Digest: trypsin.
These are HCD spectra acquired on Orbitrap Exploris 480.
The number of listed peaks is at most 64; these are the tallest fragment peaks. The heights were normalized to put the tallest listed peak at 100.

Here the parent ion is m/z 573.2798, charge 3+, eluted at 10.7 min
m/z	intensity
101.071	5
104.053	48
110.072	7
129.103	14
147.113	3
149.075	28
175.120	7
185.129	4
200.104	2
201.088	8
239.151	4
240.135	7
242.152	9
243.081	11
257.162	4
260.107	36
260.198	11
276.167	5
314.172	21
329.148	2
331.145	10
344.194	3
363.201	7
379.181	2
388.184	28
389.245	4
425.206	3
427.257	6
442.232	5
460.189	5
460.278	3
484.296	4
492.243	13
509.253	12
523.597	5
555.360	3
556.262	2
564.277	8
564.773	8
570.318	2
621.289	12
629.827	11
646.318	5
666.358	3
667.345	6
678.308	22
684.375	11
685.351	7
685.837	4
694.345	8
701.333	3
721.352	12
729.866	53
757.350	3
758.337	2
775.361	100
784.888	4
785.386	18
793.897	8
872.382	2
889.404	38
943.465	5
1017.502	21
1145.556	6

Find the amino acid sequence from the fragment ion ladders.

Given a precursor m/z of 573.2798 and a charge of 3+, the neutral mass equals 1716.818 Da.

y fragments, read from the C-terminus, starting with one water and one proton (19.018):
y1 175.120: +156.102 = R
y3 363.201: +188.081 = a gap that may be G + M, or S + T (this step gives no order)
y4 492.243: +129.042 = E
y5 621.289: +129.046 = E
y6 678.308: +57.019 = G
y7 775.361: +97.053 = P
y8 889.404: +114.043 = N
y9 1017.502: +128.098 = K
y10 1145.556: +128.054 = Q
MH+ minus the last y ion: 572.27 = a stretch of undetermined residues

b series, reading in from the N-terminus, initial value a proton (1.007):
b2 260.107: +259.100 = a gap that may be C + R, or M + Q (this step gives no order)
b3 331.145: +71.038 = A
b4 460.189: +129.044 = E
b6 701.333: +241.144 = a gap that may be L/I + Q (this step gives no order)
b8 943.465: +242.132 = a gap that may be E + L/I, or K + N (this step gives no order)

b 460.189 plus y 1145.556 differs from the neutral mass plus two protons by 113.09 = L/I

Putting the steps together: <gap 259.100>AELQKNPGEE<gap 188.081>R. This is not a full sequence. Read L as L or I.

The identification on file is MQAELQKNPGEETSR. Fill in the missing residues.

MQ accounts for the 259.100 gap (calc. 259.099).
TS accounts for the 188.081 gap (calc. 188.080).
The peptide's calculated mass is 1716.810 Da.

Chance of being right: 99%
Identified fragments: 101.07 -> immonium Q | 104.05 -> immonium M | 175.12 -> y1 | 200.10 -> QA internal | 201.09 -> AE internal | 242.15 -> LQ internal | 243.08 -> b2-17 | 257.16 -> QK internal | 260.11 -> b2 | 314.17 -> AEL internal | 329.15 -> QAE internal | 331.15 -> b3 | 363.20 -> y3 | 379.18 -> y7-18^2+ | 388.18 -> y7^2+ | 442.23 -> QAEL internal | 460.19 -> b4 | 492.24 -> y4 | 509.25 -> y9^2+ | 564.28 -> y10-18^2+ | 564.77 -> y10-17^2+ | 621.29 -> y5 | 629.83 -> y11^2+ | 678.31 -> y6 | 685.35 -> y12-18^2+ | 685.84 -> y12-17^2+ | 694.35 -> y12^2+ | 701.33 -> b6 | 721.35 -> y13-17^2+ | 729.87 -> y13^2+ | 757.35 -> y7-18 | 758.34 -> y7-17 | 775.36 -> y7 | 784.89 -> y14-18^2+ | 785.39 -> y14-17^2+ | 793.90 -> y14^2+ | 872.38 -> y8-17 | 889.40 -> y8 | 943.47 -> b8 | 1017.50 -> y9 | 1145.56 -> y10